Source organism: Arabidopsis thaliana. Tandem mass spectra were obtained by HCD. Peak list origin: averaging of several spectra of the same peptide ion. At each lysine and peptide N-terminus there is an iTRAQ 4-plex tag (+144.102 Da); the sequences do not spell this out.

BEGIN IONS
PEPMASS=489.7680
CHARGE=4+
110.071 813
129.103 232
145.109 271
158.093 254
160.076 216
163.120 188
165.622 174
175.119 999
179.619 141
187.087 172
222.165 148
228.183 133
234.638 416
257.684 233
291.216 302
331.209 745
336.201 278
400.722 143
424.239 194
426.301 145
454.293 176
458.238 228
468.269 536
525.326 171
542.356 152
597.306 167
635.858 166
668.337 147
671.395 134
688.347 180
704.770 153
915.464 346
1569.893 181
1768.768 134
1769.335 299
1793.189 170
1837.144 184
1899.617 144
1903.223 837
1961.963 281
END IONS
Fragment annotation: 175.119 [y1], 331.209 [y3], 468.269 [y4], 234.638 [y4^2], 597.306 [y5], 668.337 [y6], 179.619 [b2^2], 542.356 [b4], 671.395 [b5], 336.201 [b5^2], 400.722 [b6^2], 915.464 [b7], 458.238 [b7^2], 158.093 [y1-NH3], 454.293 [b3-NH3], 525.326 [b4-NH3], 635.858 [b9-H2O^2], 110.071 [imm(H)], 145.109 [cleaved tag]
Possible sequences:
1. RGLAEEDKTAEHGVR [99%]
PTMs: only the fixed ones
Explained intensity: 57%
Protein match: Lipoxygenase 2, chloroplastic (LOX2, P38418)
Protein's organism: Arabidopsis thaliana
Residues whose order the peaks leave open: R1-G2, L3-A4, K8-T9, G13-V14